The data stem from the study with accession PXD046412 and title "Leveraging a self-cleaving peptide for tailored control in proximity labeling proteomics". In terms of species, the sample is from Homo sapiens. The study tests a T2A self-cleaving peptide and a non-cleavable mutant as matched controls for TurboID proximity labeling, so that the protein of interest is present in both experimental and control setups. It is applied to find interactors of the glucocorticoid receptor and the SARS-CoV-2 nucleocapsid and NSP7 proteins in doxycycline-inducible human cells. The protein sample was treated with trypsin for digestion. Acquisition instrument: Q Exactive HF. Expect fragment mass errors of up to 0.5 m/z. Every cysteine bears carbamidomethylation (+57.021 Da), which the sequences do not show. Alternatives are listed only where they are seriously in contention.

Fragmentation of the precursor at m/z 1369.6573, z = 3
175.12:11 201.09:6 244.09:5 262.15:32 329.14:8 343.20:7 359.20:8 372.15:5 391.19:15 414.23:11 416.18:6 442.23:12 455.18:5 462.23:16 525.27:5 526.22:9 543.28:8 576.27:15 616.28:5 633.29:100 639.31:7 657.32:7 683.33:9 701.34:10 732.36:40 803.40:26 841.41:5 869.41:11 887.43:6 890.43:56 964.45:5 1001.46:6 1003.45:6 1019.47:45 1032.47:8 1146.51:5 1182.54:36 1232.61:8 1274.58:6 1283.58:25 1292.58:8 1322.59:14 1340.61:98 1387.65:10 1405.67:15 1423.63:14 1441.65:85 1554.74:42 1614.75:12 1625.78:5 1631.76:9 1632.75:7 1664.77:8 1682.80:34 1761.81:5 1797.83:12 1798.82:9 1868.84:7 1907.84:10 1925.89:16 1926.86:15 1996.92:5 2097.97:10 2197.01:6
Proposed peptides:
1. WGDWRPHLAMVLSNLNNNMDVESRTMATM[+15.9949]GDTLASR selected as M+1 (weak, 40%)
2. WGDWRPHLAMVLSNLNNNMDVESRTM[+15.9949]ATMGDTLASR selected as M+1 (very weak, 35%)
3. WGDWRPHLAMVLSNLNNNM[+15.9949]DVESRTMATMGDTLASR selected as M+1 (very weak, 10%)
Positional isomers that this scan does not fully resolve.
Protein: Protein transport protein Sec16A (SEC16A, O15027); Organism: Homo sapiens; Observed mass: 4105.950 Da (M+1 peak)
Fragment assignments for the leading candidate:
  1340.61 b23++
  732.36 b12++
  262.15 y2
  1322.59 y24++
  175.12 y1
  683.33 b5-H2O
  359.20 b3
  1003.45 b17++
  1625.78 y15-NH3